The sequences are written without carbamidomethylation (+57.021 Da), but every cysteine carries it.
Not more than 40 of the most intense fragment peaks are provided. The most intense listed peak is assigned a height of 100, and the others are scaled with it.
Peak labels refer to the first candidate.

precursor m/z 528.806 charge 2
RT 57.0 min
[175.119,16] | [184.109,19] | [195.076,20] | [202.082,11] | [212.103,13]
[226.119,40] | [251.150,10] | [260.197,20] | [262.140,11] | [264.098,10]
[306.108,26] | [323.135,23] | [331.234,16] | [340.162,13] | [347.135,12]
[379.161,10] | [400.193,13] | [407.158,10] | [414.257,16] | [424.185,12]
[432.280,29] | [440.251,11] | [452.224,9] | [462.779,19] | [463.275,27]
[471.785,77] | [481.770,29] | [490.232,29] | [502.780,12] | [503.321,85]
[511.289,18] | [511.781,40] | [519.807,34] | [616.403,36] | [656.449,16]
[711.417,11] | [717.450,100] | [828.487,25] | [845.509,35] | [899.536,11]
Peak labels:
717.450  y7
503.321  y5
471.785  y9^2+
226.119  int. PQ
616.403  y6
845.509  y8
432.280  y4
463.275  y9-NH3^2+
828.487  y8-NH3
323.135  b3-NH3
260.197  y2
195.076  b2-NH3
462.779  y9-H2O^2+
184.109  a2
511.289  int. PQTIA
414.257  y8-H2O^2+
331.234  y3
340.162  b3
212.103  b2
424.185  b4-NH3
440.251  int. PQTI
Call: NPQTIATAIK
Conf.: very strong
Also possible: nothing close
Elemental formula: C46H81N13O15
Monoisotopic mass: 1055.5975 Da
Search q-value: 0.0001
Probably co-isolated: RGADVIVIGR (2+), giving y1 175.119, b4 400.193, y6 656.449, b7 711.417, y9 899.536

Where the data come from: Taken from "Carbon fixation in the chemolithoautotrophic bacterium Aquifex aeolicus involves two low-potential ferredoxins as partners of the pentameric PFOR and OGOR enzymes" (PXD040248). The sample material stems from Aquifex aeolicus. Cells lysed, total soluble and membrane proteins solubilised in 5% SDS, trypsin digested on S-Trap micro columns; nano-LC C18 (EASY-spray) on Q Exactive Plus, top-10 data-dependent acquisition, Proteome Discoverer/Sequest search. Recorded for this sample: strain: VF5; material: cells; medium: SME mineral medium with thiosulfate under H2/CO2; time: late exponential phase; extract: total protein extract (5% SDS), S-Trap digestion. Protein cleavage by trypsin. The spectra were recorded with HCD fragmentation.